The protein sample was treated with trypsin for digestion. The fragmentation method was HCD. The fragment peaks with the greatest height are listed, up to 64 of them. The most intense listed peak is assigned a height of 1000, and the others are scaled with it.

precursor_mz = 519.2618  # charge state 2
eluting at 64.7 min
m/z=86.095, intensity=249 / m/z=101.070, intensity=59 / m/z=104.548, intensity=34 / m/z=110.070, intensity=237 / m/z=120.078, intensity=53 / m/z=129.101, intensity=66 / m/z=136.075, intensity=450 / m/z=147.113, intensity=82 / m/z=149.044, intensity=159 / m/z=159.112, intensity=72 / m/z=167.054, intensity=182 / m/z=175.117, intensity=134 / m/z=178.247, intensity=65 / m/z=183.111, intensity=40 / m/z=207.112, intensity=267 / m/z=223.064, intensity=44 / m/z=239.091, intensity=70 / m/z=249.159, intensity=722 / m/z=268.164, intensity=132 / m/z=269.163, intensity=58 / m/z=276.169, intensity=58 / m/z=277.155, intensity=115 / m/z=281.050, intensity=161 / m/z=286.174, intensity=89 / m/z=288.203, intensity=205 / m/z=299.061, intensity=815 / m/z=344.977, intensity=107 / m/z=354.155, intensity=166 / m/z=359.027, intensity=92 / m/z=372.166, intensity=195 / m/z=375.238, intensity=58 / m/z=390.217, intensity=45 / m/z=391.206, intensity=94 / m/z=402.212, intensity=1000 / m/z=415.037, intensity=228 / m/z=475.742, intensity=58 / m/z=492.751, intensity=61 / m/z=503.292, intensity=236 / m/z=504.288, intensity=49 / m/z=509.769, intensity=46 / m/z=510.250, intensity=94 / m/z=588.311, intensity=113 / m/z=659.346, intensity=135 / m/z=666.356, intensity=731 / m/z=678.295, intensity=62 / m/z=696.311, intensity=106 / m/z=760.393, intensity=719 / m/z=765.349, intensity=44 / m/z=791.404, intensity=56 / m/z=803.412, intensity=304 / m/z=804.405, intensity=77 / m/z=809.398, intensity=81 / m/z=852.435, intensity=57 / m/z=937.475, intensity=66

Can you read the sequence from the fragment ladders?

The precursor ion at m/z 519.2618 carries charge 2+, so its neutral mass is 1036.509 Da.

y series, C-terminal end first, starting from the mass of water plus a proton (19.018):
y1 175.117: +156.099 = R
y2 276.169: +101.052 = T
y3 375.238: +99.069 = V
y4 503.292: +128.054 = Q
y5 666.356: +163.064 = Y
y6 803.412: +137.056 = H
Delta mass, final y ion to intact peptide (MH+): 234.10 = a gap that may be A + Y, or F + S, or H + P (this step gives no order)

These steps get as far as <234.10>HYQVTR, leaving the gaps open.

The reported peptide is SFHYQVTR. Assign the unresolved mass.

234.10 Da is SF, whose residues add up to 234.100.
The peptide's calculated mass is 1036.509 Da.

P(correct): 99%
Ions assigned: y1 +R = 175.117, y2 +T = 276.169, y3 +V = 375.238, y4 +Q = 503.292, y5 +Y = 666.356, y6 +H = 803.412, y6++ = 402.212, y7++ +F = 475.742, b3 +SFH = 372.166, b3-H2O = 354.155, a2 = 207.112, parent-H2O++ = 510.250, imm. Q = 101.070, imm. H = 110.070, imm. F = 120.078, imm. Y = 136.075